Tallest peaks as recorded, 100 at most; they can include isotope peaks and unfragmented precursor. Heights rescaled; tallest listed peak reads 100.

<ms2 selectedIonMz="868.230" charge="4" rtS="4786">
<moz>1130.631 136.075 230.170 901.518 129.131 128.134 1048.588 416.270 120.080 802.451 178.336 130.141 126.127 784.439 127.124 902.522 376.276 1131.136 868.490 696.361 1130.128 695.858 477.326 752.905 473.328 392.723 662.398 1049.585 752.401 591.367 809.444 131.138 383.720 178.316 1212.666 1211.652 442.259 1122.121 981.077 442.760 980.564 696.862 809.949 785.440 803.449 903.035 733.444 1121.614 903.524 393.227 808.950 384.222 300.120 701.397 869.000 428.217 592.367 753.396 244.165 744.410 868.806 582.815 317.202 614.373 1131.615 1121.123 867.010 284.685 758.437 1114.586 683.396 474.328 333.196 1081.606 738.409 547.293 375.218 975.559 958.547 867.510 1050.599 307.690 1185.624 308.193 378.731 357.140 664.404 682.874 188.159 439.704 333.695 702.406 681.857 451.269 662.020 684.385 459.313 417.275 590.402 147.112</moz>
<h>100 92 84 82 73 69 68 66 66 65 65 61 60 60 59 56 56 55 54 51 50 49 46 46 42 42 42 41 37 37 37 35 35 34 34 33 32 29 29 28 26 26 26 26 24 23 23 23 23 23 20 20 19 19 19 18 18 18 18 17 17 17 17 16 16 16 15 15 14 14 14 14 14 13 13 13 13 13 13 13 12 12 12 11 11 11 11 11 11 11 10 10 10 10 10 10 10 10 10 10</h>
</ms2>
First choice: (tmt)-SVPTSTVFYPSDGVATEK(tmt)AVELAANTK(tmt) [0.99]
Mods: a TMT 6/10/11-plex tag on the N-terminus, a TMT 6/10/11-plex tag on K18 and a TMT 6/10/11-plex tag on K27
Calculated mass: 3468.8961 Da
Cleavages seen: 15 of 26
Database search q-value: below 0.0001
From protein: Transketolase (TKT, P29401)
Species: Homo sapiens
Observed mass: 3468.891 Da
Stretches of unproven order: P3-T4, S11-V20, E21-L22
Peak labels:
120.080	imm. F
126.127	tag reporter
127.124	tag reporter
128.134	tag reporter
129.131	tag reporter
130.141	tag reporter
131.138	tag reporter
136.075	imm. Y
230.170	cleaved tag
300.120	internal PSD
317.202	b1
357.140	internal PSDG
376.276	y1
416.270	b2
417.275	b2 M+1
459.313	y2-H2O
477.326	y2
591.367	y3
592.367	y3 M+1
614.373	b4
662.398	y4
683.396	b5-H2O
701.397	b5
702.406	b5 M+1
733.444	y5
784.439	b6-H2O
785.440	b6-H2O M+1
802.451	b6
803.449	b6 M+1
901.518	b7
902.522	b7 M+1
903.524	b7 M+2
958.547	y7-NH3
975.559	y7
1048.588	b8
1049.585	b8 M+1
1081.606	y17++
1121.123	y18-H2O++
1130.128	y18++
1130.631	y18++ M+1
1131.136	y18++ M+2
1211.652	b9

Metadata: In terms of species, the sample is from Homo sapiens. The sample: material: cultured cells. Proteolysis was carried out with trypsin. Note that the data were acquired on Orbitrap Fusion Lumos with HCD fragmentation.